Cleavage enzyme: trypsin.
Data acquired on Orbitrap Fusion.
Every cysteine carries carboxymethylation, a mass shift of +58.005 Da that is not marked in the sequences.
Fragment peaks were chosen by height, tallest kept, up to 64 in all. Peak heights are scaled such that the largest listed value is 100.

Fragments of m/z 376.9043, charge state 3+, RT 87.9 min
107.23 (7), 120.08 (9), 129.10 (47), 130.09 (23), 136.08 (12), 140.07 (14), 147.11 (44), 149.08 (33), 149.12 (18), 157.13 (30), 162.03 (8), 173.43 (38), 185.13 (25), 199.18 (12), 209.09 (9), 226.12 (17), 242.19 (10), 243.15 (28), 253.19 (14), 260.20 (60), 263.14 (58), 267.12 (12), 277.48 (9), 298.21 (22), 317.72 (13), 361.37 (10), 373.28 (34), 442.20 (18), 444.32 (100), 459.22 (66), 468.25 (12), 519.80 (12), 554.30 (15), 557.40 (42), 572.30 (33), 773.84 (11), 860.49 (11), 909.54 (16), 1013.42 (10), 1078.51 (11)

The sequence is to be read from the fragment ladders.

Charge 3+ and m/z 376.9043 put the neutral mass of the precursor at 1127.691 Da.

y ladder (C-terminus first), start = water + proton (19.018):
y1 147.11: +128.09 = K
y2 260.20: +113.09 = L/I
y3 373.28: +113.08 = L/I
y4 444.32: +71.04 = A
y5 557.40: +113.08 = L/I
Delta (MH+ - last y): 571.30 = a stretch that the mass alone does not identify

Take a proton (1.007) as the start and read the b series from the N-terminus:
b2 243.15: +242.14 = a gap that fits E + L/I, or K + N (order open)
b4 459.22: +216.07 = a gap that fits D + T, or E + S (order open)
b5 572.30: +113.08 = L/I

Combined: {242.14}{216.07}LLALLK. These steps give only the mass of each gap. L = Leu or Ile.

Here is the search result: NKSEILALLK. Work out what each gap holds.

242.14 = NK (calculated 242.138)
216.07 = SE (calculated 216.075)
Its calculated mass is 1127.691 Da, and the precursor gives 1127.691.

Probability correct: 0.99
Fragment annotation: 129.10 y1-18, 130.09 y1-17, 147.11 y1, 157.13 internal LA-28, 185.13 internal LA, 226.12 b2-17, 242.19 y2-18, 243.15 b2, 260.20 y2, 298.21 internal ILA, 373.28 y3, 444.32 y4, 459.22 b4, 554.30 b5-18, 557.40 y5, 572.30 b5